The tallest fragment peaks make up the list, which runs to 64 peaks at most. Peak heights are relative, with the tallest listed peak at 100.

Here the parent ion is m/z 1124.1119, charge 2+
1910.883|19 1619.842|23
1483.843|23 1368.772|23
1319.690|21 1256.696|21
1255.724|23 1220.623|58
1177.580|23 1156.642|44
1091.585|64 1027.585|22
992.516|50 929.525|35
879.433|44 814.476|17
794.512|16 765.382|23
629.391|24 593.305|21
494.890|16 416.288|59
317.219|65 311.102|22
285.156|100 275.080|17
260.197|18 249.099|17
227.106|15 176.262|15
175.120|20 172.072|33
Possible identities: {"NGLLTEHNLVEVNGQNVVGLK": "almost certain"}
Intensity explained: 69%; Backbone bonds with an ion: 13 of 20; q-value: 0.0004; Neutral mass: 2246.209 Da
Assignments: b2 = 172.072; y2 = 260.197; b3 = 285.156; y3 = 317.219; y4 = 416.288; y6 = 629.391; b7 = 765.382; y8 = 814.476; b8 = 879.433; b9 = 992.516; y10 = 1027.585; b10 = 1091.585; y11 = 1156.642; b11 = 1220.623; y12 = 1255.724; b12 = 1319.690; y13 = 1368.772

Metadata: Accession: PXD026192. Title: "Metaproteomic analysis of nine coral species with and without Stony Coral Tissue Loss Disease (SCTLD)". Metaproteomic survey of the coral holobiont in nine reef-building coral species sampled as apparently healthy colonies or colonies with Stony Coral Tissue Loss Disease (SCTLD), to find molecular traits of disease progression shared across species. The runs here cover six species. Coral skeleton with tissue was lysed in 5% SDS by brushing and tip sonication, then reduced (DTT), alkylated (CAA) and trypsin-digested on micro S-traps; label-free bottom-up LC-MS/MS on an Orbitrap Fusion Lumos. The sample: organism: Meandrina meandrites; material: coral nubbin (tissue with skeleton). Cleaved with trypsin. Instrument: Orbitrap Fusion Lumos.